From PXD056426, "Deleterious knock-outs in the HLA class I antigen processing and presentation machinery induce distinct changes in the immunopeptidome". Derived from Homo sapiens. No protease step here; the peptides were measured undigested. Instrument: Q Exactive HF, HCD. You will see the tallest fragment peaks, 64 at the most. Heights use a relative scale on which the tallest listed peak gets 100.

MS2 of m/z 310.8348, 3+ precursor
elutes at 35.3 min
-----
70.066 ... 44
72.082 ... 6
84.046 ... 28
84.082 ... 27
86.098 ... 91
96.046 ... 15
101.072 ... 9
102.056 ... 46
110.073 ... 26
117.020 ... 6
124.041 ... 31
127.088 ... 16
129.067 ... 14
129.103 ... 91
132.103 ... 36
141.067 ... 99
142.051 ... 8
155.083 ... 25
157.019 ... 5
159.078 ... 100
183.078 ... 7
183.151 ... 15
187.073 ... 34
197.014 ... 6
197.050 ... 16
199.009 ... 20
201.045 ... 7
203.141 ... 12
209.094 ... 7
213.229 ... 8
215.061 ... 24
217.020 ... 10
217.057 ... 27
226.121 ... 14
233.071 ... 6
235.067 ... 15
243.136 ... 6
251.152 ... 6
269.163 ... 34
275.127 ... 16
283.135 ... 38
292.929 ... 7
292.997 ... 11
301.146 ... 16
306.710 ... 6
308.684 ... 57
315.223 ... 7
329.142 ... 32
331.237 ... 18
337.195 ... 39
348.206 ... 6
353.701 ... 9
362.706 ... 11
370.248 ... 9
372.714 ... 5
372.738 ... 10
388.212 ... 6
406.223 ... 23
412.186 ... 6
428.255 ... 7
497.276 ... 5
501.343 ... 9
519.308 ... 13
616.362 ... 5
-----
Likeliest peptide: GEAGPIHHL, very high
Mods: none
Elemental formula: C41H63N13O12
Theoretical neutral mass: 929.4719 Da
Mass error: +11.4 ppm
Organism: Homo sapiens
Observed mass: 929.483 Da
Identified fragments:
mz,ion
132.103,y1
269.163,y2
406.223,y3
519.308,y4
616.362,y5
308.684,y5++
337.195,y6++
372.714,y7++
187.073,b2
412.186,b5
251.152,y2-H2O
388.212,y3-H2O
159.078,a2
226.121,internal-AGP
348.206,internal-PIH
70.066,immonium P
84.046,immonium E-H2O
86.098,immonium L/I
102.056,immonium E
110.073,immonium H